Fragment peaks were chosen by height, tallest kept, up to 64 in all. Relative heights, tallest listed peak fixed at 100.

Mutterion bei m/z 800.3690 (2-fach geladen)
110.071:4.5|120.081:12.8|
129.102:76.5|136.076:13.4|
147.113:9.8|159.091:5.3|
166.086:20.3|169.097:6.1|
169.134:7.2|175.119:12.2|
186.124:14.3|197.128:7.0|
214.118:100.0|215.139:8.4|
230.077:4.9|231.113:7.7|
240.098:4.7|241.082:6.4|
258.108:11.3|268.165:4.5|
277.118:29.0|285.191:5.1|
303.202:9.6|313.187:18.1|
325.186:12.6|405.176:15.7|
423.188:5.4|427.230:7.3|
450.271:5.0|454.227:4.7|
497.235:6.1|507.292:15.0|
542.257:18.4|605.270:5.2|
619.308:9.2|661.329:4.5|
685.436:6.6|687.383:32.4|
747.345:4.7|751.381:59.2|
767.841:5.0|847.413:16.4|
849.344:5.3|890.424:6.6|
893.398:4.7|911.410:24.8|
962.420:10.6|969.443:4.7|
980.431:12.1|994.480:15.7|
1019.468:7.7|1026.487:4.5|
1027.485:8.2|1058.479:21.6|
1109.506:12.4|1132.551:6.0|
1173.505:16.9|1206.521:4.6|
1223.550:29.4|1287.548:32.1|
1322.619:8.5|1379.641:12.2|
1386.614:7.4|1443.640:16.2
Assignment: (+57.02)-VGVNDFC(+57.02)PM(+15.99)GFGVK (about even); (+57.02)-VGVNDFC(+57.02)P(+15.99)MGFGVK (less likely)
The peaks do not settle the modification site.
Source protein: Biglycan (BGN, P21810)
Protein positions: 315-328
Explained peaks under the best match: 120.08 (F immonium), 129.10 (a1), 147.11 (y1), 186.12 (a2), 214.12 (b2), 230.08 (internal ND), 285.19 (a3), 303.20 (y3), 313.19 (b3), 427.23 (b4), 450.27 (y4), 507.29 (y5), 542.26 (b5), 605.27 (internal PM(+15.99)GFGV), 687.38 (y7-CH4SO), 751.38 (y7), 847.41 (y8-CH4SO), 911.41 (y8), 994.48 (y9-CH4SO), 1058.48 (y9), 1109.51 (y10-CH4SO), 1173.51 (y10), 1223.55 (y11-CH4SO), 1287.55 (y11), 1322.62 (y12-CH4SO), 1379.64 (y13-CH4SO), 1386.61 (y12), 1443.64 (y13)

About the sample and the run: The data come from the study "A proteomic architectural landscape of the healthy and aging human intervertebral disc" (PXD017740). Sample from Homo sapiens. Recorded for this sample: material: intervertebral disc; extract: 4M guanidine hydrochloride extract, tryptic peptides; fraction: high pH reversed-phase fraction 2. Cleavage enzyme: trypsin. Data were collected with HCD fragmentation on Orbitrap Fusion Lumos.